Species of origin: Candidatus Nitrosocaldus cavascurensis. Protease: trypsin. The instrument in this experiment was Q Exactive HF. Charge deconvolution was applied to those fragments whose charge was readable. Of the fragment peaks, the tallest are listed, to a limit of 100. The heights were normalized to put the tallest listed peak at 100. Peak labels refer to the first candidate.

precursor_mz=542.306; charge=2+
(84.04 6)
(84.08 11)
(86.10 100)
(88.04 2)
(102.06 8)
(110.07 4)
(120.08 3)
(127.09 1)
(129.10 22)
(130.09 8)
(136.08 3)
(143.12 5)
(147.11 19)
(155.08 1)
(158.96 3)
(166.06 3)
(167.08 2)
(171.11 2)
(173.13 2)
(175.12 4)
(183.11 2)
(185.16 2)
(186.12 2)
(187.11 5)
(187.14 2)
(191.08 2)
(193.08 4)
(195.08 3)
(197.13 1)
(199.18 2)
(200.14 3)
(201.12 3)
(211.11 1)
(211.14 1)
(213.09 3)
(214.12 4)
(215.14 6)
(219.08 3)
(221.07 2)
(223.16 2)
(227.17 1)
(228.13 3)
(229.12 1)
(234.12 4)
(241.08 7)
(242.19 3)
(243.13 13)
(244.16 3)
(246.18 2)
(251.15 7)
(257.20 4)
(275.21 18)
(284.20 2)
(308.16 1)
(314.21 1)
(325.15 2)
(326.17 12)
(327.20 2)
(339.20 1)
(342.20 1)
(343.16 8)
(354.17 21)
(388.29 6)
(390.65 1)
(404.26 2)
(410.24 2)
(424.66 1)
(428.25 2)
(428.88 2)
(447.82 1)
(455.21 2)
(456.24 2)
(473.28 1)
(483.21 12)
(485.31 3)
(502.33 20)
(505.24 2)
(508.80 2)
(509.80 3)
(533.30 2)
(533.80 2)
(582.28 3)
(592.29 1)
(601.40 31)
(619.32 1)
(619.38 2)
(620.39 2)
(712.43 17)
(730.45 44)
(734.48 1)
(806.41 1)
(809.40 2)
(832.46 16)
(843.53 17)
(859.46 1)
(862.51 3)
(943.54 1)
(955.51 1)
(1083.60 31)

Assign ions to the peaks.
{"y1": 147.11, "y2": 275.21, "y3": 388.29, "y4": 502.33, "y5": 601.40, "y6": 730.45, "y7": 843.53, "b2": 241.08, "b3": 354.17, "b4": 483.21, "b5": 582.28, "b7": 809.40, "y1-H2O": 129.10, "y1-NH3": 130.09, "y2-H2O": 257.20, "y4-NH3": 485.31, "y6-H2O": 712.43, "a1": 84.04, "a2": 213.09, "a3": 326.17, "a4": 455.21, "parent-H2O++": 533.30, "parent-NH3++": 533.80, "parent": 1083.60, "int VN-CO": 186.12, "int NI-CO": 200.14, "int EV-CO": 201.12, "int EV-H2O": 211.11, "int VN": 214.12, "int EI-CO": 215.14, "int NI": 228.13, "int EV": 229.12, "int IK": 242.19, "int EI": 243.13, "int EVN-H2O": 325.15, "int VNI": 327.20, "int IEV": 342.20, "int EVN": 343.16, "int IEVN": 456.24, "imm. K-NH3": 84.08, "imm. L/I": 86.10, "imm. E": 102.06}

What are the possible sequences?
* (pyro)-QEIEVNIKK - 0.99

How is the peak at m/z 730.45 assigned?
At m/z 730.45: y6, corresponding to the last 6 residues (EVNIKK), charge 1+.

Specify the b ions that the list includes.
b2, b3, b4, b5 and b7.

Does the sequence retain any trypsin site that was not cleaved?
After K8; 1 in total.

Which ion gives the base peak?
m/z 86.10 is identified as imm. L/I, representing the immonium ion of leucine or isoleucine.